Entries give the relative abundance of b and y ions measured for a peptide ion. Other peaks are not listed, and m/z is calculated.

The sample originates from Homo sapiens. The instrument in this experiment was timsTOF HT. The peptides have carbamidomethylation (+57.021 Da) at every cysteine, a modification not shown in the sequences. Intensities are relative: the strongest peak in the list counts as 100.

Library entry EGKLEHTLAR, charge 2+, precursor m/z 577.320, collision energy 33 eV
<pre>
428.250=44 b4
460.288=90 y4
597.347=21 y5
694.352=19 b6
726.389=100 y6
839.473=45 y7
</pre>

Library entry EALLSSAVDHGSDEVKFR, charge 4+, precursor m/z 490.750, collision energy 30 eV
<pre>
450.282=100 y3
644.818=47 y11++
678.393=43 y5
680.336=81 y12++
723.852=66 y13++
767.368=72 y14++
937.474=22 y8
</pre>

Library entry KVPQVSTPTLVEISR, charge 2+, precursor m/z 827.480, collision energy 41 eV
<pre>
228.171=100 b2
552.350=38 b5
740.430=30 b7
817.478=84 y7
914.531=23 y8
1015.578=54 y9
1102.610=40 y10
1201.679=29 y11
1279.726=62 b12
1426.790=33 y13
</pre>

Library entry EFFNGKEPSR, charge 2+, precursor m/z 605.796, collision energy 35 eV
<pre>
277.118=54 b2
359.204=31 y3
488.246=36 y4
616.341=25 y5
673.363=100 y6
787.406=14 y7
934.474=21 y8
</pre>

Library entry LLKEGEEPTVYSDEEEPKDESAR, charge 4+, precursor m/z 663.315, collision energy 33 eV
<pre>
401.706=53 y7++
448.740=100 b8++
462.231=83 y4
499.264=46 b9++
548.798=28 b10++
577.258=23 y5
595.270=78 y10++
652.784=61 y11++
670.377=36 b6
696.300=52 y12++
705.353=26 y6
777.831=40 y13++
799.420=44 b7
802.405=27 y7
827.366=27 y14++
877.889=31 y15++
926.416=43 y16++
931.448=16 y8
997.520=32 b9
1060.491=19 y9
1096.589=22 b10
1304.560=44 y11
1391.592=18 y12
</pre>

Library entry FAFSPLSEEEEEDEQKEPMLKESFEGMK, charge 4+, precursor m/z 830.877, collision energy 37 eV
<pre>
335.175=100 y3
366.181=27 b3
453.213=29 b4
648.820=31 y11++
713.341=52 y12++
955.455=50 y8
963.453=50 y16++
1027.974=47 y17++
1157.017=28 y19++
1296.633=19 y11
1329.575=21 y22++
1434.644=12 y24++
</pre>